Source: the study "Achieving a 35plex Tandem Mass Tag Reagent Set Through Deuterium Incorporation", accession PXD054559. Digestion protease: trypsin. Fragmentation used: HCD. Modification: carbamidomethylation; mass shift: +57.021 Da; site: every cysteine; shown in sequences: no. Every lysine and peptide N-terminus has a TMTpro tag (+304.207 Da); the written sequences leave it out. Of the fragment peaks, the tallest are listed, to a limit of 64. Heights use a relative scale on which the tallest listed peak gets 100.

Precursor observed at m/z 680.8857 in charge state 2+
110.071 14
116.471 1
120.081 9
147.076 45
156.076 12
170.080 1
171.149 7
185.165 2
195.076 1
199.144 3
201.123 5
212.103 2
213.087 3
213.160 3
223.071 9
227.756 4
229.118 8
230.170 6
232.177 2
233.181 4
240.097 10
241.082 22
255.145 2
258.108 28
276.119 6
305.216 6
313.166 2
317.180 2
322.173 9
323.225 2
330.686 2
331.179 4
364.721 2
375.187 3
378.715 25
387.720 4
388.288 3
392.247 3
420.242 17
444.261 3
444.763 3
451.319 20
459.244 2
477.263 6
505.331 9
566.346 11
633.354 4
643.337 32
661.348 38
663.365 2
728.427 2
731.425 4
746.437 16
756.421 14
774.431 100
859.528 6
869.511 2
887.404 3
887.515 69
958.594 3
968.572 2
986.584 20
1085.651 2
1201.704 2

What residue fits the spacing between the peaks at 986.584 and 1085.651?
Delta = 99.067; match: valine (V) (residue mass 99.068).

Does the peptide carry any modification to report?
Nope.

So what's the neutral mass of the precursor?
Subtract 1.00728 from the m/z and multiply the result by 2: 1359.757 Da.

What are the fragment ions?
147.076 [y1], 171.149 [internal-VV-CO], 185.165 [internal-LV-CO], 199.144 [internal-VV], 201.123 [internal-SL], 213.160 [internal-LV], 229.118 [internal-VE], 258.108 [y2-H2O], 276.119 [y2], 305.216 [tag ion], 375.187 [y3], 392.247 [a1], 420.242 [b1], 477.263 [b2], 633.354 [a4], 643.337 [b4-H2O], 661.348 [b4], 746.437 [a5], 756.421 [b5-H2O], 774.431 [b5], 869.511 [b6-H2O], 887.515 [b6], 958.594 [a7], 968.572 [b7-H2O], 986.584 [b7], 1085.651 [b8]

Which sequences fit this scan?
DGPSLLVVEQ
Probability correct: 99%

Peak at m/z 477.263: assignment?
Peak m/z 477.263 -> b2: the first 2 residues (DG), charge 1+.